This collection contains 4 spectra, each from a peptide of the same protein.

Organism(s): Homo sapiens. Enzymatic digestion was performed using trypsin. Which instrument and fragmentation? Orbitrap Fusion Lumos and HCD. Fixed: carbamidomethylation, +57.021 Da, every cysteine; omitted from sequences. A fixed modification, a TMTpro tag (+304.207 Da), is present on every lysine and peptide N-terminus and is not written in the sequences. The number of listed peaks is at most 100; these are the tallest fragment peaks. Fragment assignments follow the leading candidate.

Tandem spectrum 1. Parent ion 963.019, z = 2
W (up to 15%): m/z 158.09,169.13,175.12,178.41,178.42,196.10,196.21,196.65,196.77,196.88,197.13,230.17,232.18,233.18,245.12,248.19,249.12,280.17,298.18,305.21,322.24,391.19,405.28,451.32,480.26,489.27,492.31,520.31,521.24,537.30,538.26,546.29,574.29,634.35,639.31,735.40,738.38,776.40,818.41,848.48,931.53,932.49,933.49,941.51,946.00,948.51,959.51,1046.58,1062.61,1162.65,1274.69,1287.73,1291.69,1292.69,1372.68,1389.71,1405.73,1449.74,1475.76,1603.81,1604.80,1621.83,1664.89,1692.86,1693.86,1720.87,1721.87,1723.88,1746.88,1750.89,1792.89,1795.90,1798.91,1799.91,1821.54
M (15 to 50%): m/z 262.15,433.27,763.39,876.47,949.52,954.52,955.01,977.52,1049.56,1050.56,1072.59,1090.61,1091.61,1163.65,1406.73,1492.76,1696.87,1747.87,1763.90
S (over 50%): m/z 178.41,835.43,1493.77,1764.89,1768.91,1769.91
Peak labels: 175.12 y1 +R; 262.15 y2 +S; 391.19 y3 +E; 538.26 y4 +F; 639.31 y5 +T; 738.38 y6 +V; 835.43 y7 +P; 948.51 y8 +I; 1049.56 y9 +T; 1162.65 y10 +I; 1291.69 y11 +E; 1405.73 y12 +N; 1492.76 y13 +S; 433.27 b1 +Q; 520.31 b2 +S; 634.35 b3 +N; 763.39 b4 +E; 876.47 b5 +I; 977.52 b6 +T; 1090.61 b7 +I; 158.09 y1-NH3; 245.12 y2-NH3; 521.24 y4-NH3; 818.41 y7-NH3; 959.51 b6-H2O; 1072.59 b7-H2O; 405.28 a1; 492.31 a2; 735.40 a4; 848.48 a5; 1062.61 a7; 280.17 int PVT-H2O; 298.18 int PVT; 574.29 int PVTFE; 305.21 whole tag; 949.52 y8 M+1; 1050.56 y9 M+1; 1091.61 b7 M+1
Peptide matches: {"QSNEITIPVTFESR": "99%"}

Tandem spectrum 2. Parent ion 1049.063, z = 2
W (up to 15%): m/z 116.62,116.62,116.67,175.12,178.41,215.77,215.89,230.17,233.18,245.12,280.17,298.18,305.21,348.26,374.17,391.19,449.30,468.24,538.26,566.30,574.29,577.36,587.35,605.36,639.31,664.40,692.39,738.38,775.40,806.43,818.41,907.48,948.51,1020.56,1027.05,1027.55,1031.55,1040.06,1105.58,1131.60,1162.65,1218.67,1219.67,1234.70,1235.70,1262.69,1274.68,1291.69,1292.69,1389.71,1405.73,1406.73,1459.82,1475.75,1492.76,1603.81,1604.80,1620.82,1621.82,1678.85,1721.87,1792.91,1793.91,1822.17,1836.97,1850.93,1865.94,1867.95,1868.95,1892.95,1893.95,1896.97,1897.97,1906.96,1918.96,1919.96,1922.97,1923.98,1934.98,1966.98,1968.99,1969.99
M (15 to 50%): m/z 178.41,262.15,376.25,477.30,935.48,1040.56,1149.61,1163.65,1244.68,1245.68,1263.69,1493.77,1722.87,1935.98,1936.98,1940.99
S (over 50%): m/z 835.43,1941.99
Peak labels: 175.12 y1 +R; 262.15 y2 +S; 391.19 y3 +E; 538.26 y4 +F; 639.31 y5 +T; 738.38 y6 +V; 835.43 y7 +P; 948.51 y8 +I; 1162.65 y10 +IT; 1291.69 y11 +E; 1405.73 y12 +N; 1492.76 y13 +S; 1620.82 y14 +Q; 1721.87 y15 +T; 376.25 b1 +A; 477.30 b2 +T; 605.36 b3 +Q; 692.39 b4 +S; 806.43 b5 +N; 935.48 b6 +E; 1149.61 b8 +IT; 1262.69 b9 +I; 245.12 y2-NH3; 374.17 y3-NH3; 818.41 y7-NH3; 1603.81 y14-NH3; 587.35 b3-H2O; 1131.60 b8-H2O; 1244.68 b9-H2O; 348.26 a1; 449.30 a2; 577.36 a3; 664.40 a4; 907.48 a6; 1234.70 a9; 1040.06 precursor-H2O 2+; 1040.56 precursor-NH3 2+; 280.17 int PVT-H2O; 298.18 int PVT; 574.29 int PVTFE; 305.21 whole tag; 1235.70 a9 M+1; 1245.68 b9-H2O M+1; 1263.69 b9 M+1; 1292.69 y11 M+1; 1604.80 y14-NH3 M+1
Peptide matches: {"ATQSNEITIPVTFESR": "99%"}

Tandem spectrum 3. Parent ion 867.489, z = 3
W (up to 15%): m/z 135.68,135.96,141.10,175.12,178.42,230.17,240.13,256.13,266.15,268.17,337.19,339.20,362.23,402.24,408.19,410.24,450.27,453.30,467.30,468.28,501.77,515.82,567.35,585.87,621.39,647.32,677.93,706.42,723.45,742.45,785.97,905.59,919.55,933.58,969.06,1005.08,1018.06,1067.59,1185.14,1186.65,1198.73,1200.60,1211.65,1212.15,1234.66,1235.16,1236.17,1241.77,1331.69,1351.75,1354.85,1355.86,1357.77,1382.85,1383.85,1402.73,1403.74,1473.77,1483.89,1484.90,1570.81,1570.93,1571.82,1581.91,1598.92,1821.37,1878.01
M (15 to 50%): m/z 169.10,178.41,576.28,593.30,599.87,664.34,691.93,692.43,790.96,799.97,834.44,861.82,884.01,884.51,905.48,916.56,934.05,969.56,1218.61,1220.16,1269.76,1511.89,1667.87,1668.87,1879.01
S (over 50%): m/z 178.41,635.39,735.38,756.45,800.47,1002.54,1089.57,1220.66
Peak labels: 175.12 y1 +R; 593.30 y5; 664.34 y6 +A; 735.38 y7 +A; 834.44 y8 +V; 905.48 y9 +A; 1002.54 y10 +P; 501.77 y10 2+; 1089.57 y11 +S; 1218.61 y12 +E; 1331.69 y13 +I; 1402.73 y14 +A; 1473.77 y15 +A; 1570.81 y16 +P; 1667.87 y17 +P; 1878.01 y19 +PL; 468.28 b1 +Y; 567.35 b2 +V; 723.45 b3 +R; 362.23 b3 2+; 933.58 b5 +PL; 467.30 b5 2+; 515.82 b6 2+ +P; 1198.73 b8 +PA; 599.87 b8 2+; 1269.76 b9 +A; 635.39 b9 2+; 1382.85 b10 +I; 691.93 b10 2+; 1511.89 b11 +E; 756.45 b11 2+; 1598.92 b12 +S; 799.97 b12 2+; 884.01 b14 2+ +PA; 969.06 b16 2+ +VA; 408.19 y3-NH3; 576.28 y5-NH3; 647.32 y6-NH3; 1200.60 y12-H2O; 706.42 b3-NH3; 402.24 b4-NH3 2+; 916.56 b5-NH3; 790.96 b12-H2O 2+; 905.59 a5; 1241.77 a9; 1354.85 a10; 1483.89 a11; 1570.93 a12; 861.82 precursor-NH3 3+; 141.10 int PA-CO; 169.10 int PA; 240.13 int PAA; 256.13 int SPA; 266.15 int PPA; 268.17 int PAV; 337.19 int PPAA; 339.20 int PAVA; 410.24 int PAVAA; 450.27 int PPAAI; 692.43 b10 2+ M+1; 800.47 b12 2+ M+1; 884.51 b14 2+ M+1; 969.56 b16 2+ M+1; 1355.86 a10 M+1; 1383.85 b10 M+1; 1403.74 y14 M+1; 1484.90 a11 M+1; 1571.82 y16 M+1; 1668.87 y17 M+1; 1879.01 y19 M+1
Peptide matches: {"YVRPLPPAAIESPAVAAPAYSR": "99%"}

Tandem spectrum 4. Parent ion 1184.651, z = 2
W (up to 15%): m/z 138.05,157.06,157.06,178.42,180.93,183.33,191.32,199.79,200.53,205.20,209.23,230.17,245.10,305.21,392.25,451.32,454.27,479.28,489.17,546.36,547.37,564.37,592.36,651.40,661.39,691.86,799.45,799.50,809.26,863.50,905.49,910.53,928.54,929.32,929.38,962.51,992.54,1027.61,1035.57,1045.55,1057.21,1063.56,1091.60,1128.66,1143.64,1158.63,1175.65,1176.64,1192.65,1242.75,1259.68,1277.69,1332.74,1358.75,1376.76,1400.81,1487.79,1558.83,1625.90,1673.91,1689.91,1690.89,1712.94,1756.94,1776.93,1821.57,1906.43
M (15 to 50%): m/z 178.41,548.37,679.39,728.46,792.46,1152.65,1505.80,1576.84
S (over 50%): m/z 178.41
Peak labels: 451.32 y1 +K; 548.37 y2 +P; 792.46 y4 +PM[+15.9949]; 863.50 y5 +A; 992.54 y6 +E; 1091.60 y7 +V; 1192.65 y8 +T; 1689.91 y13; 1776.93 y14 +S; 392.25 b1 +S; 479.28 b2 +S; 592.36 b3 +L; 679.39 b4 +S; 905.49 b6 +PE; 962.51 b7 +G; 1063.56 b8 +T; 1176.64 b9 +L; 1277.69 b10 +T; 1376.76 b11 +V; 1505.80 b12 +E; 1576.84 b13 +A; 728.46 y4-CH4SO; 799.50 y5-CH4SO; 928.54 y6-CH4SO; 1027.61 y7-CH4SO; 1128.66 y8-CH4SO; 1625.90 y13-CH4SO; 1712.94 y14-CH4SO; 661.39 b4-H2O; 1045.55 b8-H2O; 1158.63 b9-H2O; 1259.68 b10-H2O; 1358.75 b11-H2O; 1487.79 b12-H2O; 1558.83 b13-H2O; 1756.94 b15-CH4SO; 564.37 a3; 651.40 a4; 1035.57 a8; 1152.65 precursor-CH4SO 2+; 1175.65 precursor-H2O 2+; 245.10 int PM[+15.9949]; 305.21 whole tag
Peptide matches: {"SSLSPEGTLTVEAPM[+15.9949]PK": "98%"}

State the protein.
Heat shock protein beta-1 (HSPB1, P04792).

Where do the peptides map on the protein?
YVRPLPPAAIESPAVAAPAYSR (54-75), SSLSPEGTLTVEAPMPK (155-171), ATQSNEITIPVTFESR (173-188), QSNEITIPVTFESR (175-188).

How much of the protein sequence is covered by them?
Sequence coverage is 27% (55 of 205 residues).